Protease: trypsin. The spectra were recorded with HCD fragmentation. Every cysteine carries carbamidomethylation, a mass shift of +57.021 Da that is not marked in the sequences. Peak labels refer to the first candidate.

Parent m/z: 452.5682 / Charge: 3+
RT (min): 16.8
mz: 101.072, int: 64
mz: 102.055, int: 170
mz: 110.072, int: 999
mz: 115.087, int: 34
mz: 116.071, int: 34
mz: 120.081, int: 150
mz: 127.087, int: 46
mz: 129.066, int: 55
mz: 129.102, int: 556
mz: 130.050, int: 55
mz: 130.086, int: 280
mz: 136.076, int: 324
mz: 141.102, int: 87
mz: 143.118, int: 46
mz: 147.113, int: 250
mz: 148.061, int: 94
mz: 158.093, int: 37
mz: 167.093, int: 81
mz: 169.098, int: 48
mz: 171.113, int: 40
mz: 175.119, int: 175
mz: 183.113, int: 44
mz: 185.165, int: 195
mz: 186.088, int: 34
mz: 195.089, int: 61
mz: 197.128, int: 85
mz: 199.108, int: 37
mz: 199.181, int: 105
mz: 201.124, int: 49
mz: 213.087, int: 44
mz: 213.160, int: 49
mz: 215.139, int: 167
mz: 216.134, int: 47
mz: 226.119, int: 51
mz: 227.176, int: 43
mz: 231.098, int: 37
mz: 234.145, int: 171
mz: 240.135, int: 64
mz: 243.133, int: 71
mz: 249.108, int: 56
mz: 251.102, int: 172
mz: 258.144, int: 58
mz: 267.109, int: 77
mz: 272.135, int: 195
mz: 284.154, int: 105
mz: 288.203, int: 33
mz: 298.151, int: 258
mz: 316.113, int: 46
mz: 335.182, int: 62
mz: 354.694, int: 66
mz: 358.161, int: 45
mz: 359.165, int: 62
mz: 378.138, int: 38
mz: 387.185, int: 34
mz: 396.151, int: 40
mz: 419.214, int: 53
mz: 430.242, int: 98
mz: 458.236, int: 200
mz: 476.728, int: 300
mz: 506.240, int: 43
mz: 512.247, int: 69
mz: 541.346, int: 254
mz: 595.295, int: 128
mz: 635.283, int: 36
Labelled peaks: 147.11 is y1; 234.15 is y2; 272.14 is b2; 359.17 is b3; 458.24 is b4; 595.30 is b5; 298.15 is b5++; 354.69 is b6++; 419.21 is b7++; 476.73 is b8++; 512.25 is b9++; 129.10 is y1-H2O; 130.09 is y1-NH3; 216.13 is y2-H2O; 430.24 is a4; 143.12 is internal AV-CO; 171.11 is internal AV; 215.14 is internal LE-CO; 240.14 is internal AVS-H2O; 243.13 is internal LE; 258.14 is internal AVS; 316.11 is internal EDA; 358.16 is internal LED; 102.06 is immonium E; 110.07 is immonium H
Matches:
- RN[Deamidated]SVHLEDAVSK (90%)
Mods: deamidation on N2; Elemental formula: C56H94N18O21; Mass error: -1.0 ppm; Backbone bonds with an ion: 10 of 11; Order taken from the database: R1-N2